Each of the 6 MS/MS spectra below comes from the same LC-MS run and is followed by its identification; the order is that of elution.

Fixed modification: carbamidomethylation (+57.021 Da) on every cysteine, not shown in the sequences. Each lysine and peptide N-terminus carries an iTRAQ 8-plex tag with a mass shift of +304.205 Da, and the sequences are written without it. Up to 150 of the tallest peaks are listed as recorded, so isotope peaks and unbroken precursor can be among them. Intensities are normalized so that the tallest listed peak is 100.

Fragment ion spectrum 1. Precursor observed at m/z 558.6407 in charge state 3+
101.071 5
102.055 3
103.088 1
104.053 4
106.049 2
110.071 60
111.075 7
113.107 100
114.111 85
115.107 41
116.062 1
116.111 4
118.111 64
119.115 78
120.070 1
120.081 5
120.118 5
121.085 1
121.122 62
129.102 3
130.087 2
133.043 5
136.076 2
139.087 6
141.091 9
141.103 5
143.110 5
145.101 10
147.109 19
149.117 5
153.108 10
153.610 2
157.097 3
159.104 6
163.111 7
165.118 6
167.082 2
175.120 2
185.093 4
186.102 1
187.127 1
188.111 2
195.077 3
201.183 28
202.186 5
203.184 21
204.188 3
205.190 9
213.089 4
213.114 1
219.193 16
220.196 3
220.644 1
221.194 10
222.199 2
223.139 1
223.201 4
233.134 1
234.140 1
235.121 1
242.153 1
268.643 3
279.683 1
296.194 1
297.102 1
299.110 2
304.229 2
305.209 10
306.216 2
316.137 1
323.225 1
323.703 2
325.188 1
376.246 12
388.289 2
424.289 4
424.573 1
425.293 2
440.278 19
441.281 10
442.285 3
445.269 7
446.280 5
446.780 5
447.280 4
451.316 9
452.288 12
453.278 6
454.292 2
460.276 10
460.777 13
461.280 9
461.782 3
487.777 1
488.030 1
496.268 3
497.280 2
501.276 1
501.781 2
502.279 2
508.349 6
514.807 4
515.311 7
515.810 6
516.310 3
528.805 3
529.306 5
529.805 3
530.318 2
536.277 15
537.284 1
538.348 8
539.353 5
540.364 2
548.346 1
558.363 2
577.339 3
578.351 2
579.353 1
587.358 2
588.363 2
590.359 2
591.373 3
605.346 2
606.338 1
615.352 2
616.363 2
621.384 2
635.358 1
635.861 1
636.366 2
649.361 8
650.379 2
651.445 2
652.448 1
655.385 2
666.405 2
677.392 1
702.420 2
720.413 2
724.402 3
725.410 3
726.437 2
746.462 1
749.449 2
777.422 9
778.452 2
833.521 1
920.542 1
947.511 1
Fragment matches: 101.071 imm(Q); 102.055 imm(E); 104.053 imm(M); 113.107 tag reporter; 114.111 tag reporter; 115.107 tag reporter; 116.111 tag reporter; 118.111 tag reporter; 119.115 tag reporter; 120.118 tag reporter; 121.122 tag reporter; 133.043 imm(C(cam)); 305.209 cleaved tag; 376.246 b_1; 451.316 y_1; 508.349 y_2; 536.277 b_2; 537.284 b_2 13C; 591.373 y_3-CH4SO; 649.361 b_3; 655.385 y_3; 720.413 y_4-CH4SO; 777.422 b_4
Best candidate: ACLQIEM[+15.9949]GK
Certainty: 0.90
Mass error: -5.9 ppm | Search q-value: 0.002

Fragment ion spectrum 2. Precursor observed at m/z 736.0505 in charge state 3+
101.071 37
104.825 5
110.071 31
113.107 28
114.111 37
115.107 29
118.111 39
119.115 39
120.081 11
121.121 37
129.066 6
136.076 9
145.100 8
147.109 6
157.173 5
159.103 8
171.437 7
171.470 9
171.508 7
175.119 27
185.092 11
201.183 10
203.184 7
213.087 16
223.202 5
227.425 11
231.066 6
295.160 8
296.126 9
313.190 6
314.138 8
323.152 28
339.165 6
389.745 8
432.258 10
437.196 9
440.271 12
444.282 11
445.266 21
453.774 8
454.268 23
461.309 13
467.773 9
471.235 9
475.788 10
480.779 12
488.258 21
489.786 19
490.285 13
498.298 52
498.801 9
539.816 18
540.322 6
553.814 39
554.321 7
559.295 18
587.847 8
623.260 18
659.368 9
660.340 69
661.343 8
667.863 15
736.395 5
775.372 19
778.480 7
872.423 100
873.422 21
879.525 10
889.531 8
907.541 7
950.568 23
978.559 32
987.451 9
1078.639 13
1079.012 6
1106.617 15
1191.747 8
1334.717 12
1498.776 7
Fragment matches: 101.071 imm(Q); 113.107 tag reporter; 114.111 tag reporter; 115.107 tag reporter; 118.111 tag reporter; 119.115 tag reporter; 121.121 tag reporter; 129.066 internal-AG; 175.119 y_1; 185.092 internal-DP-CO; 213.087 internal-DP; 445.266 b_5-H2O^2; 454.268 b_5^2; 461.309 b_1; 471.235 y_5-NH3; 480.779 b_6-H2O^2; 488.258 y_5; 489.786 b_6^2; 490.285 b_6^2 13C; 553.814 b_7^2; 559.295 y_6; 659.368 b_9-NH3^2; 660.340 y_7; 661.343 y_7 13C; 667.863 b_9^2; 775.372 y_8; 872.423 y_9; 873.422 y_9 13C; 889.531 b_5-H2O; 907.541 b_5; 950.568 a_6; 978.559 b_6; 987.451 y_10; 1106.617 b_7; 1334.717 b_9
Best candidate: RPTFTAQLDPDTAGAGQR
Certainty: 0.99
Mass error: -6.7 ppm | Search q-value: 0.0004

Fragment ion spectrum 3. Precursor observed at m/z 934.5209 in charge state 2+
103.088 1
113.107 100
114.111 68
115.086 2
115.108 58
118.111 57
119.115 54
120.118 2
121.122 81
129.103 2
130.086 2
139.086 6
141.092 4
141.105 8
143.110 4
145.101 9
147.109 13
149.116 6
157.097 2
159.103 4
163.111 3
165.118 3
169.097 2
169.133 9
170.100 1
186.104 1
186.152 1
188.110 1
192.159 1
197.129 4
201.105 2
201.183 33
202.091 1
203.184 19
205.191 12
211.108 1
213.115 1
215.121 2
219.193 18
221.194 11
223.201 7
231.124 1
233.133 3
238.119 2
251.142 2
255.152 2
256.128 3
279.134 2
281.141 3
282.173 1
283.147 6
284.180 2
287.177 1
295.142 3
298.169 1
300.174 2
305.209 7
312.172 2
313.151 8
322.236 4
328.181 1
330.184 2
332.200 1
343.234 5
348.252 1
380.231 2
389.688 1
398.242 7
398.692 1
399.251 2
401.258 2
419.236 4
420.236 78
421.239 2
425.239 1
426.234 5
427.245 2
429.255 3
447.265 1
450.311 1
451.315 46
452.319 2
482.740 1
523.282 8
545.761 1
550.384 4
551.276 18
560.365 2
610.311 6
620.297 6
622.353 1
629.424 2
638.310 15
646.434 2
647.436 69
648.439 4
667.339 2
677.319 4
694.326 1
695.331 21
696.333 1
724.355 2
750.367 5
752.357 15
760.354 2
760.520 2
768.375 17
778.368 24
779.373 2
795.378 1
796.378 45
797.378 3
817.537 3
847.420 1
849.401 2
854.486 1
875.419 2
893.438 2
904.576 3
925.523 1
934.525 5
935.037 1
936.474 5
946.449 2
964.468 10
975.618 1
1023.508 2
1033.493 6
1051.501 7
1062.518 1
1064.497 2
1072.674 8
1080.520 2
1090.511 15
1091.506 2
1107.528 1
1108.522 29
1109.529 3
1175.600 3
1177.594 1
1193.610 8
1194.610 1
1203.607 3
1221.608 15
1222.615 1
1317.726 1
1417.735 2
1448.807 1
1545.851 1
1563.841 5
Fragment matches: 113.107 tag reporter; 114.111 tag reporter; 115.108 tag reporter; 118.111 tag reporter; 119.115 tag reporter; 120.118 tag reporter; 121.122 tag reporter; 169.097 internal-PA; 169.133 internal-PV-CO; 197.129 internal-PV; 238.119 internal-GTP-H2O; 256.128 internal-GTP; 305.209 cleaved tag; 313.151 internal-PASG; 420.236 b_1; 421.239 b_1 13C; 426.234 internal-PASGI; 451.315 y_1; 452.319 y_1 13C; 523.282 a_2; 550.384 y_2; 551.276 b_2; 610.311 a_3; 620.297 b_3-H2O; 629.424 y_3-H2O; 638.310 b_3; 647.436 y_3; 648.439 y_3 13C; 667.339 a_4; 677.319 b_4-H2O; 695.331 b_4; 696.333 b_4 13C; 760.520 y_4; 778.368 b_5-H2O; 779.373 b_5-H2O 13C; 796.378 b_5; 797.378 b_5 13C; 817.537 y_5; 875.419 b_6-H2O; 893.438 b_6; 904.576 y_6; 925.523 parent-H2O^2; 934.525 parent^2; 936.474 a_7; 946.449 b_7-H2O; 964.468 b_7; 975.618 y_7; 1023.508 a_8; 1033.493 b_8-H2O; 1051.501 b_8; 1072.674 y_8; 1080.520 a_9; 1090.511 b_9-H2O; 1091.506 b_9-H2O 13C; 1108.522 b_9; 1109.529 b_9 13C; 1193.610 a_10; 1194.610 a_10 13C; 1203.607 b_10-H2O; 1221.608 b_10; 1222.615 b_10 13C; 1417.735 b_12; 1448.807 y_12
Best candidate: DMSGTPASGIPVK
Certainty: 0.99
Mass error: -3.3 ppm | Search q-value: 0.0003 | Source protein: Anaphylatoxin-like domain-containing protein (LOC102170693, A0A452FTD9)

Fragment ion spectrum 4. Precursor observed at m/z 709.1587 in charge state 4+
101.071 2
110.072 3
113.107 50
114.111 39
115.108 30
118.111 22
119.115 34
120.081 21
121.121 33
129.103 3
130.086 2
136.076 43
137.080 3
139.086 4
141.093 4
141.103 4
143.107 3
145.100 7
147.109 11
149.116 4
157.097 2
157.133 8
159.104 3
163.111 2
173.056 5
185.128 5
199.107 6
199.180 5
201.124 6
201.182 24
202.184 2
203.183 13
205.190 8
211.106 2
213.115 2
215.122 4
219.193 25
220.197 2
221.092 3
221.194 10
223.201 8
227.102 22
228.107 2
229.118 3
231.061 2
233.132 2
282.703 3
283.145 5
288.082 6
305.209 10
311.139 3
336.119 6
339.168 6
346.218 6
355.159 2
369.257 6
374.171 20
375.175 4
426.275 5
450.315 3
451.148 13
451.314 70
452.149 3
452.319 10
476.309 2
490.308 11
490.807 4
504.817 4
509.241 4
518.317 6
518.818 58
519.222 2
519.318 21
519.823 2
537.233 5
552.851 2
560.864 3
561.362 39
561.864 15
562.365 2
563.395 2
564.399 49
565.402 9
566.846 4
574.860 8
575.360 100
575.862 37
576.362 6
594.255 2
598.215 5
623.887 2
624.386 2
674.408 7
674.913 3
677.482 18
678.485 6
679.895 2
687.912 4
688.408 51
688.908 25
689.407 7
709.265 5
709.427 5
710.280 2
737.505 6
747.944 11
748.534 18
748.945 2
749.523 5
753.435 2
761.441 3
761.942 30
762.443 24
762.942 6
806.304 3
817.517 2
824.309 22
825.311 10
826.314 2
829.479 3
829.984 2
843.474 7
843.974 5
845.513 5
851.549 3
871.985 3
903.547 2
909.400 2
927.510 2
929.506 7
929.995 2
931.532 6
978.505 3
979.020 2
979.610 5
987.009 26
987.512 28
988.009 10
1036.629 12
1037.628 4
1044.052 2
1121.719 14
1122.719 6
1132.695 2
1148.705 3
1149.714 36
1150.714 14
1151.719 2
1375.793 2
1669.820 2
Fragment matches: 101.071 imm(Q); 113.107 tag reporter; 114.111 tag reporter; 115.108 tag reporter; 118.111 tag reporter; 119.115 tag reporter; 121.121 tag reporter; 136.076 imm(Y); 137.080 imm(Y) 13C; 157.133 internal-IA-CO; 173.056 internal-GD; 185.128 internal-IA; 199.107 internal-PE-CO; 201.124 internal-DI-CO; 221.092 internal-YG; 227.102 internal-PE; 228.107 internal-PE 13C; 229.118 internal-DI; 231.061 internal-DD; 282.703 y_2^2; 283.145 internal-FY-CO; 288.082 internal-GDD; 305.209 cleaved tag; 311.139 internal-FY; 336.119 internal-YGD; 369.257 b_1^2; 374.171 internal-PEF; 375.175 internal-PEF 13C; 426.275 b_2^2; 451.314 y_1; 452.319 y_1 13C; 490.308 b_3^2; 490.807 b_3^2 13C; 518.818 b_4^2; 519.318 b_4^2 13C; 519.823 b_4^2 13C2; 537.233 internal-PEFY; 564.399 y_2; 565.402 y_2 13C; 566.846 b_5-NH3^2; 575.360 b_5^2; 575.862 b_5^2 13C; 576.362 b_5^2 13C2; 594.255 internal-PEFYG; 623.887 b_6^2; 624.386 b_6^2 13C; 677.482 y_3; 678.485 y_3 13C; 679.895 b_7-NH3^2; 688.408 b_7^2; 688.908 b_7^2 13C; 689.407 b_7^2 13C2; 737.505 b_1; 761.942 b_8^2; 762.443 b_8^2 13C; 762.942 b_8^2 13C2; 843.474 b_9^2; 843.974 b_9^2 13C; 851.549 b_2; 871.985 b_10^2; 978.505 b_12-NH3^2; 979.610 b_3; 987.009 b_12^2; 987.512 b_12^2 13C; 988.009 b_12^2 13C2; 1036.629 b_4; 1037.628 b_4 13C; 1121.719 a_5; 1122.719 a_5 13C; 1132.695 b_5-NH3; 1149.714 b_5; 1150.714 b_5 13C; 1151.719 b_5 13C2
Best candidate: KNQGIPEFYGDDIALLK
Certainty: 0.99
Mass error: -3.4 ppm | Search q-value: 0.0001

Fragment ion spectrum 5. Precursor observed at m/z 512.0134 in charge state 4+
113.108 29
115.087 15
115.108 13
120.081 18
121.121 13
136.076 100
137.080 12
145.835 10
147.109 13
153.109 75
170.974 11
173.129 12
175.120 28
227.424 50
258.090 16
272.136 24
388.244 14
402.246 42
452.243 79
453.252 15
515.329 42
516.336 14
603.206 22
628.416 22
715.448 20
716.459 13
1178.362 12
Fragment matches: 113.108 tag reporter; 115.108 tag reporter; 121.121 tag reporter; 136.076 imm(Y); 137.080 imm(Y) 13C; 175.120 y_1; 258.090 internal-PC; 272.136 y_2-NH3; 402.246 y_3; 452.243 b_1; 515.329 y_4; 516.336 y_4 13C; 603.206 internal-PCTED; 628.416 y_5; 715.448 y_6
Best candidate: M[+15.9949]PCTEDYLSLILNR
Certainty: 0.90
Mass error: -1.5 ppm | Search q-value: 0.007

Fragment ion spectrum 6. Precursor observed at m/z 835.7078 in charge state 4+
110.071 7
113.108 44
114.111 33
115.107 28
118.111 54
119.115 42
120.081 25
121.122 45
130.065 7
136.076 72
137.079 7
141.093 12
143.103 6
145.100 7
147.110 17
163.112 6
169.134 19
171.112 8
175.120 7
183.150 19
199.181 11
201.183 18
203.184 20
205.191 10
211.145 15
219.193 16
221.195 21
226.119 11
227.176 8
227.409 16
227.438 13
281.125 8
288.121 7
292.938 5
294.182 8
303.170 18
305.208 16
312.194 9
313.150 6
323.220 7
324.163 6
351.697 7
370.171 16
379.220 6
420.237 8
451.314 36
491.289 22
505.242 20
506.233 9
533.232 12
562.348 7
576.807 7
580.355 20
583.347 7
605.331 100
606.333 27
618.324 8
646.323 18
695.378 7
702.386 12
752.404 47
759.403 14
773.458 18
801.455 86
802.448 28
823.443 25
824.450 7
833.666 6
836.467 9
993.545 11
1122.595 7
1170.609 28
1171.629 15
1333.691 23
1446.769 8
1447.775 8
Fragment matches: 113.108 tag reporter; 114.111 tag reporter; 115.107 tag reporter; 118.111 tag reporter; 119.115 tag reporter; 121.122 tag reporter; 136.076 imm(Y); 137.079 imm(Y) 13C; 171.112 internal-GL; 183.150 internal-PL-CO; 199.181 internal-LI-CO; 211.145 internal-PL; 226.119 internal-PGA; 227.176 internal-LI; 313.150 internal-PGAS; 370.171 internal-PGASG; 451.314 y_1; 491.289 b_1; 533.232 internal-PGASGY; 562.348 y_2-H2O; 580.355 y_2; 605.331 b_2; 606.333 b_2 13C; 695.378 y_3; 702.386 b_3; 752.404 y_4; 773.458 a_4; 801.455 b_4; 823.443 y_5; 824.450 y_5 13C; 993.545 y_7; 1122.595 y_8; 1170.609 b_9; 1333.691 b_10; 1446.769 b_11; 1447.775 b_11 13C
Best candidate: WNPVPGASGYLILYAPLTEGLAGDEK
Certainty: 0.99
Mass error: +0.3 ppm | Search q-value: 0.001

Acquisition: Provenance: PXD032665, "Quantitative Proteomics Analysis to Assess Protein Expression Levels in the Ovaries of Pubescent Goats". Sample source (organism): Capra hircus. The study compares ovarian protein abundance between prepubertal and pubertal goats of an indigenous breed to find proteins linked to puberty onset. Left ovaries from three prepubertal and three pubertal goats were labelled with iTRAQ, pooled and analysed together by LC-MS/MS. Sample details: strain: Anhui white goat; material: ovary; itraq mix: prepubertal and pubertal ovaries. Protein digestion was performed with trypsin. Which instrument? Q Exactive HF.